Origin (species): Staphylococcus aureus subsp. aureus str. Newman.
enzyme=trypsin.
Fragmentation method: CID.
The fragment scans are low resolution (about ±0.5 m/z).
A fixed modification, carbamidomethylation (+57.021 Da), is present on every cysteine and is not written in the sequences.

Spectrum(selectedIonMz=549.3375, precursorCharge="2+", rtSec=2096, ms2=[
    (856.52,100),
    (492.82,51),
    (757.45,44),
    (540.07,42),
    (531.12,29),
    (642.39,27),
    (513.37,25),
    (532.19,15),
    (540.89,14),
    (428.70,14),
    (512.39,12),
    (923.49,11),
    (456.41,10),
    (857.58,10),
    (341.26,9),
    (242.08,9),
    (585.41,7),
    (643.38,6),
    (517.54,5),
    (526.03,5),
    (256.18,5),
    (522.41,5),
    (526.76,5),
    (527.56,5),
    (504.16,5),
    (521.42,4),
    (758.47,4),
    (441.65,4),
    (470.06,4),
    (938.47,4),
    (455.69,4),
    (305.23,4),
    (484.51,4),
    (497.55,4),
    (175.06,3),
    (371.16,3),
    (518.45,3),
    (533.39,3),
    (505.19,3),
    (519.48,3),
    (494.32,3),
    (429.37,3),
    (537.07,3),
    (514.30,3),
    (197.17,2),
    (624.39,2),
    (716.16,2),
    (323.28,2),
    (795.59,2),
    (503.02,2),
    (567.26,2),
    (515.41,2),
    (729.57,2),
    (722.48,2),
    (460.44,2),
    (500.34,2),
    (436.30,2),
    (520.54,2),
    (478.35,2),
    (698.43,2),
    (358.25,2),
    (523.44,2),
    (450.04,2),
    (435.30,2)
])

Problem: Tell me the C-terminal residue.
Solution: Arginine, written R.

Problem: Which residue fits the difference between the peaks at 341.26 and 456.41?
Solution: The gap equals 115.15 and corresponds to aspartate (D), which has a residue mass of 115.03.

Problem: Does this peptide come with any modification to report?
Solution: No, there is none to report.

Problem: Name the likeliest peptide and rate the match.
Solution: IKVDEPLKR (secure)

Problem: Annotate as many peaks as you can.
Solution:
mz,ion
175.06,y1+ +R
513.37,y4+ +PLK
642.39,y5+ +E
757.45,y6+ +D
856.52,y7+ +V
428.70,y7++
492.82,y8++ +K
242.08,b2+ +IK
341.26,b3+ +V
456.41,b4+ +D
585.41,b5+ +E
795.59,b7+ +PL
923.49,b8+ +K
624.39,y5-H2O+
323.28,b3-H2O+
567.26,b5-H2O+
540.07,p-H2O++
514.30,y4+ iso1
643.38,y5+ iso1
758.47,y6+ iso1
857.58,y7+ iso1

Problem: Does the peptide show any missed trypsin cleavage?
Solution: Number missed: 2, directly after K2 and K8.

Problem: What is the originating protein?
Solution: UDP-N-acetylenolpyruvoylglucosamine reductase (murB, A6QF47), residues 19 to 27.